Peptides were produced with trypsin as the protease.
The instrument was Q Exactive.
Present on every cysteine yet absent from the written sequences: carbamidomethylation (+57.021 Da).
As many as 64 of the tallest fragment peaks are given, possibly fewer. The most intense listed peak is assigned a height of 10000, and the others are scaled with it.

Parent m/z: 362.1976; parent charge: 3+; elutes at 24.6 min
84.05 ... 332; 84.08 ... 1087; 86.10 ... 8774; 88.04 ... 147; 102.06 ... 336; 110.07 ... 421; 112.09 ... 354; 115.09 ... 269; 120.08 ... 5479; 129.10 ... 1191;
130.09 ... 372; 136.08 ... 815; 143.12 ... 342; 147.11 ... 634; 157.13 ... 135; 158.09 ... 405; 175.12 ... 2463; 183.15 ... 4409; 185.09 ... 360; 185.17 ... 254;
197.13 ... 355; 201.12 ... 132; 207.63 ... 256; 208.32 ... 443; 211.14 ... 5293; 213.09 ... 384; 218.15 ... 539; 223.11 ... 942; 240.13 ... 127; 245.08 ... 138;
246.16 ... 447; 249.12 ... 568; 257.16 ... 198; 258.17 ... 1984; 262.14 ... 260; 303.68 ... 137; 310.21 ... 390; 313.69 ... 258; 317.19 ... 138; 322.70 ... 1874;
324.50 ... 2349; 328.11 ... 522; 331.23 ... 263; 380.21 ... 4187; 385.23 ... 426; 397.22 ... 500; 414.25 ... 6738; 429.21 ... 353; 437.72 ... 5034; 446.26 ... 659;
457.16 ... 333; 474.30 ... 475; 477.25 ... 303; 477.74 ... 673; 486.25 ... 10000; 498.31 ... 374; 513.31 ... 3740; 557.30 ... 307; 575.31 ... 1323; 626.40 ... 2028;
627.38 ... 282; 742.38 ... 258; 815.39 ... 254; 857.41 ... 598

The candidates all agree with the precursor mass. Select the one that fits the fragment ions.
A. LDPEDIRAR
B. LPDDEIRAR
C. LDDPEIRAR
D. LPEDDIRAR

B
How many b and y ions match? 5 for A, 8 for B, 5 for C and 6 for D.

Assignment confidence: 99%
Fragment assignments: y8++ (486.25) | L/I immonium (86.10) | b2+ (211.14) | y7++ (437.72) | a2+ (183.15) | y6++ (380.21) | y1+ (175.12) | y8+++ (324.50) | y4++ (258.17) | y5++ (322.70) | y8-NH3++ (477.74) | y7-NH3+ (857.41) | internal-PDD (328.11) | y2+ (246.16) | y3-NH3+ (385.23) | y1-NH3+ (158.09) | internal-PD (213.09) | y4-NH3+ (498.31) | internal-PD-CO (185.09) | R-NH3 immonium (112.09) | y7-NH3++ (429.21) | E immonium (102.06) | internal-PDDE (457.16) | E-H2O immonium (84.05) | y8-H2O++ (477.25) | y5-H2O++ (313.69) | y6-NH3+ (742.38) | D immonium (88.04) | internal-DE (245.08)